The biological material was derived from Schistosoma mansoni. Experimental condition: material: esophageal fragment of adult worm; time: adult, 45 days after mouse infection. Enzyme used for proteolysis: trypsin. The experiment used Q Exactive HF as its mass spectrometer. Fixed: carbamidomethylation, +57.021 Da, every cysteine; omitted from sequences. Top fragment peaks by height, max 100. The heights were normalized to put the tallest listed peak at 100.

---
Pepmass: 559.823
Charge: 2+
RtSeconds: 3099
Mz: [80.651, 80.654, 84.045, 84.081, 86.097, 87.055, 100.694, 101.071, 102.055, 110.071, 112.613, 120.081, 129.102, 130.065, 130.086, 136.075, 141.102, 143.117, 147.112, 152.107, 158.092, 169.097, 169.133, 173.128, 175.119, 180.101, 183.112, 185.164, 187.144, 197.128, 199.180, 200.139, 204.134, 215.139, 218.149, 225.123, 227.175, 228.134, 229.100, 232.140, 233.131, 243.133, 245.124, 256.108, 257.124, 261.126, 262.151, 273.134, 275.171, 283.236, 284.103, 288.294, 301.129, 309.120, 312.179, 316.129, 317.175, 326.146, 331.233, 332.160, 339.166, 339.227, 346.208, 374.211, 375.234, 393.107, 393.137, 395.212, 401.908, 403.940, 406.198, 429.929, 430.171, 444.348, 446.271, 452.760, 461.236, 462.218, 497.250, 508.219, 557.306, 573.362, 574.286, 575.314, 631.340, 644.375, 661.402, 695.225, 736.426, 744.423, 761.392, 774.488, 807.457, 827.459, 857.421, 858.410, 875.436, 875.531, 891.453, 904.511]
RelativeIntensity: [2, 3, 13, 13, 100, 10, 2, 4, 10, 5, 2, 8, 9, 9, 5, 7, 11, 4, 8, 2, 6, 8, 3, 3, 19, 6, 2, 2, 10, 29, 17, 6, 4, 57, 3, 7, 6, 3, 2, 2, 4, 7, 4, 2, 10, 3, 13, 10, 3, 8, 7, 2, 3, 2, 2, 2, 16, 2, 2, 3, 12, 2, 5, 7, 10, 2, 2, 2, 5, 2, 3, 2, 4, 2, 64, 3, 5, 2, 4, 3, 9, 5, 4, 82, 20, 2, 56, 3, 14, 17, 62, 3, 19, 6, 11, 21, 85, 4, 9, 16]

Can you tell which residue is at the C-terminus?
The residue is lysine (K).

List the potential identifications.
LTPAYLELAK
Confidence in the match: near certain

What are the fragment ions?
- imm(E-H2O), 84.045
- imm(K-NH3), 84.081
- imm(L/I), 86.097
- imm(E), 102.055
- y(1)-H2O, 129.102
- y(1)-NH3, 130.086
- imm(Y), 136.075
- y(1), 147.112
- a(2), 187.144
- b(2)-H2O, 197.128
- y(2)-H2O, 200.139
- b(2), 215.139
- y(2), 218.149
- y(3), 331.233
- internal PAY, 332.160
- internal YLE, 406.198
- y(8)^2, 452.760
- y(5), 573.362
- internal PAYLE, 574.286
- y(6), 736.426
- y(7), 807.457
- y(8), 904.511
Apparently also in the isolation window: ILM[+15.9949]IGLDAAGK [z=2] - y(2) 204.134, b(2) 227.175, y(3) 275.171, y(4) 346.208, b(3) 374.211, y(5) 461.236, y(7) 631.340, y(8) 744.423, y(9) 891.453